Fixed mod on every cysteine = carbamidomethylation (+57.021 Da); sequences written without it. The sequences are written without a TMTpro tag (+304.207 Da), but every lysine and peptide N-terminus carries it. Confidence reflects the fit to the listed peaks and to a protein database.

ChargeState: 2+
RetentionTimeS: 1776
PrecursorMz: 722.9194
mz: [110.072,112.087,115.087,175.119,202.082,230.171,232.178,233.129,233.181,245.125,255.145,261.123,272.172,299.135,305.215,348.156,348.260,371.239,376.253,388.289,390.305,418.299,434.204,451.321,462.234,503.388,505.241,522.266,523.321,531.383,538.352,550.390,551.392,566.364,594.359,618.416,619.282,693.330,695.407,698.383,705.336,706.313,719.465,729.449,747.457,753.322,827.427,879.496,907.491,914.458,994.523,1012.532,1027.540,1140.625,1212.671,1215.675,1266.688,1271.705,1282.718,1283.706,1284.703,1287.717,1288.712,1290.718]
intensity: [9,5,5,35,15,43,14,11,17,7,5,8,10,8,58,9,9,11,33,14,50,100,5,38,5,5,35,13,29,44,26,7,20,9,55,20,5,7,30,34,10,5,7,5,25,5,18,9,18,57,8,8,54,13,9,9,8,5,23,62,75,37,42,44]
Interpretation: IISECSK
Confidence: 0.99
Alternatives: none close
Error: -0.7 ppm | Share of listed intensity explained: 41% | Bonds covered: 6 of 6 | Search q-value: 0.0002 | Protein's organism: Homo sapiens | Neutral mass: 1443.824 Da
Peaks accounted for: 418.299 b1, 305.215 tag ion, 914.458 y5, 1027.540 y6, 390.305 a1, 531.383 b2, 451.321 y1, 698.383 y3, 538.352 y2, 747.457 b4, 618.416 b3, 827.427 y4, 907.491 b5, 879.496 a5, 994.523 b6, 719.465 a4, 503.388 a2, 729.449 b4-H2O

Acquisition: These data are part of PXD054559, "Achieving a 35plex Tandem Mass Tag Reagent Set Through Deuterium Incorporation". Taxonomy: Homo sapiens. Conditions of this sample: material: cells. The enzyme used for digestion was trypsin. Fragmentation was done with HCD.